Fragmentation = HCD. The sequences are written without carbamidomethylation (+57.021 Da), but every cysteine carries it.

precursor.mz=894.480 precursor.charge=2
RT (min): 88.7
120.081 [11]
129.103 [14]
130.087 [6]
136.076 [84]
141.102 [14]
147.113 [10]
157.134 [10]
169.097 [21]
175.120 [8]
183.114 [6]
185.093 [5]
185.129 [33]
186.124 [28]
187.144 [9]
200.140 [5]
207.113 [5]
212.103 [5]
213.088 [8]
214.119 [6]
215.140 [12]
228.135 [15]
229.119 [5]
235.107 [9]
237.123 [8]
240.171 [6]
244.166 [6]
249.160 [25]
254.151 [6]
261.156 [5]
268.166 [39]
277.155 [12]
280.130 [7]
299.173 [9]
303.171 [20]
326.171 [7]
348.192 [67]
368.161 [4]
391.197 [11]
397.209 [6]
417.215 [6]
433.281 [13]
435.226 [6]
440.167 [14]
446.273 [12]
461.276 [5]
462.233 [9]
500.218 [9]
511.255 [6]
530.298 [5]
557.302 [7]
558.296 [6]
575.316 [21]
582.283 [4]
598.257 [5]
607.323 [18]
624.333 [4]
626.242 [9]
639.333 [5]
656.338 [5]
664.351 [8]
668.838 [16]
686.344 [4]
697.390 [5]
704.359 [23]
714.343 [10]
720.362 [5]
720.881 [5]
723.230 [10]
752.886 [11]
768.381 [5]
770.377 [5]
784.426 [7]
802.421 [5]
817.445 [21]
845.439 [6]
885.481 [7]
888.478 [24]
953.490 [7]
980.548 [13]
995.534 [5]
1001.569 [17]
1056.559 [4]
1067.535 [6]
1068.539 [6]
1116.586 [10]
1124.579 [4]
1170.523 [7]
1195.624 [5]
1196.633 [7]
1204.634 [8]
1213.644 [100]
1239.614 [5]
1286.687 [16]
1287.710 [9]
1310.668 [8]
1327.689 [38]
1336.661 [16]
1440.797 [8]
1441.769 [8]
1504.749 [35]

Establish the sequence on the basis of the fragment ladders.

Since the precursor at m/z 894.480 has charge 2+, its neutral mass is 1786.945 Da.

y ions read from the C-terminal end; the starting point is water plus a proton (19.018):
y? 446.273: +427.255 = an open gap
y? 704.359: +258.086 = perhaps E + E
y? 817.445: +113.086 = L/I
y? 888.478: +71.033 = A
y? 1001.569: +113.091 = L/I
y? 1116.586: +115.017 = D
y? 1327.689: +211.103 = tentatively N + P, order unknown
Remainder from the last y ion to MH+: 460.26 = an open gap

Reading from the N-terminal end, the b series starts at a proton (1.007):
b2 185.129: +184.122 = tentatively A + L/I, order unknown
b3 348.192: +163.063 = Y
b4 461.276: +113.084 = L/I
b5 575.316: +114.040 = N
b? 1213.644: +638.328 = an open gap

Joining the ladders at b 575.316 and y 1116.586: 97.06 = P
Joining the ladders at b 1213.644 and y 704.359: 129.04 = E
Joining the ladders at b 1213.644 and y 446.273: 129.04 = E

Combined: <184.122>YLNPDLALEE<427.255>. These steps give only the mass of each gap. L is written for L/I.

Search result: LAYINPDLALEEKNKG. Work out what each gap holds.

The gap of 184.122 is LA, calculated 184.121.
The gap of 427.255 is KNKG, calculated 427.254.
Whole peptide: calculated 1786.947 Da, measured 1786.945.

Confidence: very high
Labelled peaks:
1213.644 b11
136.076 imm. Y
348.192 b3
1327.689 y12
185.129 b2
186.124 y2-H2O
249.160 int. YI-CO
888.478 y8
704.359 y6
817.445 y7
575.316 b5
607.323 y11^2
1001.569 y9
228.135 int. IN
433.281 a4
446.273 y4
277.155 int. YI
391.197 int. YIN
1116.586 y10
157.134 a2
462.233 int. AYIN
235.107 int. AY
213.088 int. PD
1440.797 y13
664.351 y12^2
1310.668 y12-NH3
326.171 int. PDL
1196.633 b11-NH3
885.481 precursor-H2O^2
557.302 b5-H2O
397.209 int. PDLA
558.296 b5-NH3
1195.624 b11-H2O
212.103 int. NP
770.377 b7-NH3
639.333 int. PDLALE
207.113 int. AY-CO
720.881 y13^2
461.276 b4
185.093 int. PD-CO
229.119 int. DL
802.421 y14^2
200.140 int. IN-CO
686.344 y6-H2O